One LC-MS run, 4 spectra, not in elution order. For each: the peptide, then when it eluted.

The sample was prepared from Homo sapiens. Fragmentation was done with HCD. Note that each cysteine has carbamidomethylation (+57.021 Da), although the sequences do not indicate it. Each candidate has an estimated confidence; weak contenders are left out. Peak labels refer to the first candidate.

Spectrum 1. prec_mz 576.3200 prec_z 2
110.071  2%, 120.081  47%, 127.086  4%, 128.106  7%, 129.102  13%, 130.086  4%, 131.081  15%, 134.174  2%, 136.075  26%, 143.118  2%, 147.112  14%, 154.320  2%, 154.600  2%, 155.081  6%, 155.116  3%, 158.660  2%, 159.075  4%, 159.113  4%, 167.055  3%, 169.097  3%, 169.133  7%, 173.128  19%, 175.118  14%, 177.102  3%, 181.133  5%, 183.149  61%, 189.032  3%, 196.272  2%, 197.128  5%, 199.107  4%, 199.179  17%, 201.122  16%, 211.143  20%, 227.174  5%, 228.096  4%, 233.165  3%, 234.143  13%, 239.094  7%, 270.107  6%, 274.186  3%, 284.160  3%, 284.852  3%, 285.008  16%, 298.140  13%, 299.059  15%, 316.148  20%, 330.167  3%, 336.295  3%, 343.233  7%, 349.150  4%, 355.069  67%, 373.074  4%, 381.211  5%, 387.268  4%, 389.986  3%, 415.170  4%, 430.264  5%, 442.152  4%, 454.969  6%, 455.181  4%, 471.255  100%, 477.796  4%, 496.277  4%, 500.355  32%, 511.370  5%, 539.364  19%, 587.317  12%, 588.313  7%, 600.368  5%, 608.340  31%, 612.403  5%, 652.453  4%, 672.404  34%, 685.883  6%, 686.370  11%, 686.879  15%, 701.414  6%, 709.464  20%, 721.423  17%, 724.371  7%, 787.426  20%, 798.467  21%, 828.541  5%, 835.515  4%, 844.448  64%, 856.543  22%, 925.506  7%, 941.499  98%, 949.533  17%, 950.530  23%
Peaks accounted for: 175.118 -> y1; 183.149 -> a2; 211.143 -> b2; 270.107 -> int. PGD; 274.186 -> y2; 387.268 -> y3; 442.152 -> int. PGDGD; 471.255 -> y9^2; 500.355 -> y4; 672.404 -> y6; 787.426 -> y7; 844.448 -> y8; 941.499 -> y9
Call: PLPGDGDLLVR
Confidence: fairly confident
Runners-up: none found
Likely also present: GRLIVIGFISGYQTPTGLSPVK (4+, m/z 576.58): 147.112 -> y1; 343.233 -> y3; 430.264 -> y4; 539.364 -> b5; 600.368 -> y6; 701.414 -> y7; 709.464 -> b7; 798.467 -> y8
RT: 57.5 min

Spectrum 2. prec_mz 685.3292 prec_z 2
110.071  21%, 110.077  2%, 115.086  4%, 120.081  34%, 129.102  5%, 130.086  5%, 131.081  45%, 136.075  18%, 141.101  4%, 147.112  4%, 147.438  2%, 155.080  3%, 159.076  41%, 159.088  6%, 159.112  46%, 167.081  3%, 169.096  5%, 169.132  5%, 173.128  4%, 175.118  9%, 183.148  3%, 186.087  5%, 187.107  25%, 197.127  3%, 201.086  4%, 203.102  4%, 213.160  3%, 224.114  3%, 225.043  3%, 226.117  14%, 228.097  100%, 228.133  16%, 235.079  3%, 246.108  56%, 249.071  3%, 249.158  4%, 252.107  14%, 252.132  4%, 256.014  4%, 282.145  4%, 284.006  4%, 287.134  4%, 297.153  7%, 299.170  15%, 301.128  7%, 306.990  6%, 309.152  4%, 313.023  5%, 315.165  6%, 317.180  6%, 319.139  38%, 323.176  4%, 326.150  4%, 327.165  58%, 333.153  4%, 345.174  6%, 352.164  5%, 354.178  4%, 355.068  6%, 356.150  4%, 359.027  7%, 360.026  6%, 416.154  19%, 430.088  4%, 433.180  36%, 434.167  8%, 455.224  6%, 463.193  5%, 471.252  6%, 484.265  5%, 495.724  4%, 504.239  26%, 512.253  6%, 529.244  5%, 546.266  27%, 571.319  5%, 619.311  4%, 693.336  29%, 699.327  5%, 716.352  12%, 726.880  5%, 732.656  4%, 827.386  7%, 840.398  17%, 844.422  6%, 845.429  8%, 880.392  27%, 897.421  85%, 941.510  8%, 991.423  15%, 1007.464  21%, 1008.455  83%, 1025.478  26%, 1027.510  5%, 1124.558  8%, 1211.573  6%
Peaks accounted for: 110.071 -> imm(H); 120.081 -> imm(F); 131.081 -> a2; 136.075 -> imm(Y); 159.076 -> b2; 159.112 -> int. SV-CO; 169.096 -> int. SV-H2O; 186.087 -> int. QG; 187.107 -> int. SV; 224.114 -> int. NH-CO; 228.097 -> b3-H2O; 228.133 -> int. VQ; 246.108 -> b3; 252.107 -> int. NH; 297.153 -> int. SVQ-H2O; 301.128 -> y2-H2O; 315.165 -> int. SVQ; 317.180 -> a4; 319.139 -> y2; 327.165 -> b4-H2O; 333.153 -> int. QGF; 345.174 -> b4; 352.164 -> int. GFF; 416.154 -> y3-NH3; 433.180 -> y3; 455.224 -> b5-H2O; 512.253 -> b6-H2O; 529.244 -> y4-NH3; 546.266 -> y4; 693.336 -> y5; 840.398 -> y6; 880.392 -> y7-NH3; 897.421 -> y7; 1008.455 -> y8-NH3; 1025.478 -> y8; 1124.558 -> y9; 1211.573 -> y10
Call: SASVQGFFLNHY
Confidence: confident
Runners-up: none found
RT: 52.2 min

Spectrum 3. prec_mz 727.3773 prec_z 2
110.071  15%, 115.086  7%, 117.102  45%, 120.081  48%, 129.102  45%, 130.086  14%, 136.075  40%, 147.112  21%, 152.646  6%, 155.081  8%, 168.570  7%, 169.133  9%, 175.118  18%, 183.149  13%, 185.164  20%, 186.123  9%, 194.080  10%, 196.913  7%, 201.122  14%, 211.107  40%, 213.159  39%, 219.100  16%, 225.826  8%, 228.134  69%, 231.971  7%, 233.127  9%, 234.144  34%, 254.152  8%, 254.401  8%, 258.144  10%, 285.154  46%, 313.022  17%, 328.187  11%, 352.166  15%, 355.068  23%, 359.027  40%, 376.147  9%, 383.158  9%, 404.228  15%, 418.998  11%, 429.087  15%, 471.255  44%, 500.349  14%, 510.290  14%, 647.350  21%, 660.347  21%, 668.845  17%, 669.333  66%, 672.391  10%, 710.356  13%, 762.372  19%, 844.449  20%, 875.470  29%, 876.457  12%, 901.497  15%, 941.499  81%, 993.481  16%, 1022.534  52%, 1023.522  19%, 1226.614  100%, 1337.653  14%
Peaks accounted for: 110.071 -> imm(H); 120.081 -> imm(F); 129.102 -> y1-H2O; 130.086 -> y1-NH3; 136.075 -> imm(Y); 147.112 -> y1; 201.122 -> int. LS; 211.107 -> b2-NH3; 228.134 -> b2; 234.144 -> y2; 285.154 -> b3; 352.166 -> int. GFF; 510.290 -> y4; 647.350 -> y5; 668.845 -> y11-H2O^2; 669.333 -> y11-NH3^2; 762.372 -> y6; 875.470 -> y7; 1022.534 -> y8; 1226.614 -> y10; 1337.653 -> y11-NH3
Call: VQGFFLN[Deamidated]HYLSK
Confidence: confident
Runners-up: none found
RT: 52.5 min

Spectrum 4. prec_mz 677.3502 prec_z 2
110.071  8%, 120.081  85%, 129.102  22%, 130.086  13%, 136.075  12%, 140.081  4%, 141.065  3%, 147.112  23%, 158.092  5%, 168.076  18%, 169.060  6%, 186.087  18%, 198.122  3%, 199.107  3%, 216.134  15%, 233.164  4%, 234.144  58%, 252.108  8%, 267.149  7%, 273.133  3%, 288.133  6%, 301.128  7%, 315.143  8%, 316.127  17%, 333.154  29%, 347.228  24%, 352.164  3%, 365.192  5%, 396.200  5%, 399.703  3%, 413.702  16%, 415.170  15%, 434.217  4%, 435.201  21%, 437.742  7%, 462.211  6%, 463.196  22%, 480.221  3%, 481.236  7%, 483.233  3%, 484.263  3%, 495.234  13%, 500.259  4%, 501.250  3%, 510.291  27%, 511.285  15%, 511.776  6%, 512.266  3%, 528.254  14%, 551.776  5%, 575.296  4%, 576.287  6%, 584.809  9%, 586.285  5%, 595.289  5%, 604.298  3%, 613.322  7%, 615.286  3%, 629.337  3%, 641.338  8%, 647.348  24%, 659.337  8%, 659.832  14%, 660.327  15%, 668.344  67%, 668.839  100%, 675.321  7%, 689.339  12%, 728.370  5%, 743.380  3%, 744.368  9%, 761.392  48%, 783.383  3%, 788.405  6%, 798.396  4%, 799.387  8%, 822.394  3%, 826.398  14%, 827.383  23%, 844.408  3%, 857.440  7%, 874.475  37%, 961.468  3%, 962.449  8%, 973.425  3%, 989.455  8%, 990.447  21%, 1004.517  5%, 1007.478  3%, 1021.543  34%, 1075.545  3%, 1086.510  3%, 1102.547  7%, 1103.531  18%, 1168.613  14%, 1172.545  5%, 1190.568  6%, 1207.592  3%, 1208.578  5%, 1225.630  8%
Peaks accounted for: 110.071 -> imm(H); 120.081 -> imm(F); 129.102 -> y1-H2O; 130.086 -> y1-NH3; 136.075 -> imm(Y); 147.112 -> y1; 158.092 -> a2; 168.076 -> b2-H2O; 169.060 -> b2-NH3; 186.087 -> b2; 216.134 -> y2-H2O; 234.144 -> y2; 252.108 -> int. NH; 273.133 -> int. HY-CO; 301.128 -> int. HY; 315.143 -> b3-H2O; 316.127 -> b3-NH3; 333.154 -> b3; 347.228 -> y3; 352.164 -> int. GFF; 365.192 -> int. LNH; 413.702 -> b7-H2O^2; 415.170 -> int. NHY; 437.742 -> y7^2; 462.211 -> b4-H2O; 463.196 -> b4-NH3; 480.221 -> b4; 495.234 -> b8-H2O^2; 510.291 -> y4; 528.254 -> int. LNHY; 551.776 -> b9-H2O^2; 575.296 -> b5-H2O; 584.809 -> y9^2; 595.289 -> b10-H2O^2; 604.298 -> b10^2; 613.322 -> y10^2; 629.337 -> y5-H2O; 647.348 -> y5; 668.344 -> parent-H2O^2; 668.839 -> parent-NH3^2; 689.339 -> b6-H2O; 743.380 -> y6-H2O; 744.368 -> y6-NH3; 761.392 -> y6; 826.398 -> b7-H2O; 827.383 -> b7-NH3; 844.408 -> b7; 874.475 -> y7; 989.455 -> b8-H2O; 990.447 -> b8-NH3; 1004.517 -> y8-NH3; 1007.478 -> b8; 1021.543 -> y8; 1102.547 -> b9-H2O; 1103.531 -> b9-NH3; 1168.613 -> y9; 1190.568 -> b10-NH3; 1207.592 -> b10; 1225.630 -> y10
Call: QGFFLNHYLSK
Confidence: confident
Runners-up: none found
RT: 46.2 min